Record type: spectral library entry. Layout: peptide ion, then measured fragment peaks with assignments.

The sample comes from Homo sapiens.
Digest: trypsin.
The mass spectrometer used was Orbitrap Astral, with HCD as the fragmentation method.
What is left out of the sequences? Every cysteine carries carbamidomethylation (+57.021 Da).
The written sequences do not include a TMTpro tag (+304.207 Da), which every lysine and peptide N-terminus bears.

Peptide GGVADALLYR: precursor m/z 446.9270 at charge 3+
136.075 : 139 (immonium Y)
141.066 : 90
157.133 : 71 (int AL-CO)
158.091 : 82 (y1-NH3)
159.076 : 179 (int AD-CO)
175.118 : 475 (y1)
185.127 : 52 (int AL)
187.071 : 250 (int AD)
206.092 : 101
212.103 : 67
249.160 : 96 (int LY-CO)
258.109 : 81 (int ADA)
277.155 : 47 (int LY)
295.185 : 69
305.213 : 57 (cleaved tag)
321.155 : 272 (y2-NH3)
338.181 : 307 (y2)
362.234 : 74 (b1)
388.214 : 48
416.227 : 80
419.256 : 864 (b2)
434.241 : 91 (y3-NH3)
451.265 : 1000 (y3)
490.330 : 378 (a3)
518.324 : 986 (b3)
564.350 : 660 (y4)
589.361 : 311 (b4)
635.384 : 374 (y5)
660.836 : 56
704.388 : 737 (b5)
747.431 : 49 (a6)
750.412 : 370 (y6)
758.420 : 43
775.427 : 435 (b6)
820.449 : 46
821.446 : 113 (y7)
888.509 : 59 (b7)
938.275 : 59
1086.294 : 41
1086.604 : 43
How sure: 99%

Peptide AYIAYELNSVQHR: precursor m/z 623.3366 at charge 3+
110.071 : 273 (immonium H)
112.086 : 66 (immonium R-NH3)
136.075 : 1000 (immonium Y)
171.076 : 81
175.118 : 251 (y1)
215.138 : 65
230.170 : 84
293.113 : 68 (int YE)
305.216 : 102 (cleaved tag)
312.178 : 88 (y2)
323.224 : 96
346.174 : 73
362.220 : 125
376.251 : 352 (b1)
400.225 : 73
440.234 : 179 (y3)
451.321 : 293
511.320 : 77 (a2)
539.311 : 840 (b2)
567.306 : 61
606.372 : 132
609.310 : 64 (y5-NH3)
626.339 : 259 (y5)
651.399 : 70
652.397 : 406 (b3)
723.354 : 78 (y6-NH3)
723.435 : 591 (b4)
740.382 : 435 (y6)
795.416 : 64
829.275 : 134
853.464 : 227 (y7)
886.505 : 174 (b5)
964.490 : 70 (y8-H2O)
982.502 : 168 (y8)
1015.554 : 69 (b6)
1035.442 : 77
1085.618 : 87
1090.622 : 109
1128.509 : 90
1145.572 : 90 (y9)
How sure: 99%

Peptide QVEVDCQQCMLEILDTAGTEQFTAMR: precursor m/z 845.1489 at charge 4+
120.080 : 224 (immonium F)
146.092 : 98
159.091 : 196
175.118 : 308 (y1)
215.137 : 130 (int LE-CO)
240.097 : 100
243.132 : 171 (int LE)
289.095 : 213 (int CQ)
292.076 : 183 (int CM)
306.159 : 136 (y2)
331.194 : 160
371.238 : 226
374.175 : 100 (int MLE)
377.193 : 225 (y3)
380.728 : 120
403.111 : 116
404.121 : 111 (int DCQ)
405.160 : 127 (int CML)
433.272 : 588 (b1)
478.243 : 165 (y4)
532.338 : 604 (b2)
534.205 : 172 (int CMLE)
625.312 : 229 (y5)
646.313 : 131
661.384 : 1000 (b3)
680.824 : 117
726.329 : 161
753.371 : 305 (y6)
760.452 : 691 (b4)
875.477 : 500 (b5)
882.407 : 244 (y7)
983.456 : 156 (y8)
1017.351 : 195
1022.473 : 117 (y9-H2O)
1035.506 : 225 (b6)
1040.480 : 686 (y9)
1111.521 : 145 (y10)
1145.576 : 97
1212.559 : 152 (y11)
1327.599 : 264 (y12)
How sure: 99%